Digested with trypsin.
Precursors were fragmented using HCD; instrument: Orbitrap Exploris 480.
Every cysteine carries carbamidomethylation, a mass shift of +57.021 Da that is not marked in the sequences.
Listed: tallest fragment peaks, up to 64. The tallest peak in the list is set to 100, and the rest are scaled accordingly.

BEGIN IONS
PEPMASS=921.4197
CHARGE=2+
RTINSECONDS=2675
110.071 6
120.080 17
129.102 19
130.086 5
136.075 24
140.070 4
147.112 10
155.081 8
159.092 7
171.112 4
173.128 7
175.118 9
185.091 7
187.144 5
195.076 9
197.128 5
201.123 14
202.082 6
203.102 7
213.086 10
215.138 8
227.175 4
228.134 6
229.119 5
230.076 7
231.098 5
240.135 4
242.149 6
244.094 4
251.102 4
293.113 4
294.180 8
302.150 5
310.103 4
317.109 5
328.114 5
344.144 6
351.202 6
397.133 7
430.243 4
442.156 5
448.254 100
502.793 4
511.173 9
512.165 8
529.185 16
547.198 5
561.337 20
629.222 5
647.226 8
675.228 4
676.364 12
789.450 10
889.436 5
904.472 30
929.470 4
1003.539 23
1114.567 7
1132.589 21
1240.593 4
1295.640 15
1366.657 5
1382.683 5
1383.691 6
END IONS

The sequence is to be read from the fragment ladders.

With m/z 921.4197 and charge 2+, the precursor has a neutral mass of 1840.825 Da.

In the y series, reading runs from the C-terminus and begins at water plus a proton (19.018):
y1 147.112: +128.094 = K
y2 294.180: +147.068 = F
y3 351.202: +57.022 = G
y4 448.254: +97.052 = P
y5 561.337: +113.083 = L/I
y6 676.364: +115.027 = D
y7 789.450: +113.086 = L/I
y8 904.472: +115.022 = D
y9 1003.539: +99.067 = V
y10 1132.589: +129.050 = E
y11 1295.640: +163.051 = Y
y12 1382.683: +87.043 = S
From the last y ion up to MH+: 459.15 = residues left unassigned

b series, N-terminal end first, starting from the mass of a proton (1.007):
b2 231.098: +230.091 = tentatively E + T, or M + V, order unknown
b? 547.198: +316.100 = residues left unassigned

Given the precursor mass, the b ion at 231.098 and the y ion at 1382.683 break bonds that are 229.06 apart: tentatively D + N, order unknown

These steps get as far as <230.091><229.06>SYEVDLDLPGFK, leaving the gaps open. L is written for L/I.

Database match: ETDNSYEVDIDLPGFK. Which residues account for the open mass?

230.091: ET, 230.090 by calculation
229.06: DN, 229.070 by calculation
Peptide mass: 1840.837 Da (calculated).

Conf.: very likely
Fragment matches: 120.080 [imm. F] | 129.102 [y1-H2O] | 130.086 [y1-NH3] | 136.075 [imm. Y] | 147.112 [y1] | 155.081 [int. PG] | 201.123 [int. EV-CO] | 202.082 [int. NS] | 203.102 [a2] | 213.086 [b2-H2O] | 229.119 [int. EV] | 230.076 [int. DN] | 231.098 [b2] | 251.102 [int. SY] | 293.113 [int. YE] | 294.180 [y2] | 302.150 [int. PGF] | 317.109 [int. DNS] | 328.114 [b3-H2O] | 344.144 [int. EVD] | 351.202 [y3] | 430.243 [y4-H2O] | 442.156 [b4-H2O] | 448.254 [y4] | 529.185 [b5-H2O] | 547.198 [b5] | 561.337 [y5] | 676.364 [y6] | 789.450 [y7] | 904.472 [y8] | 1003.539 [y9] | 1114.567 [y10-H2O] | 1132.589 [y10] | 1295.640 [y11] | 1382.683 [y12] | 1383.691 [y12 isotope]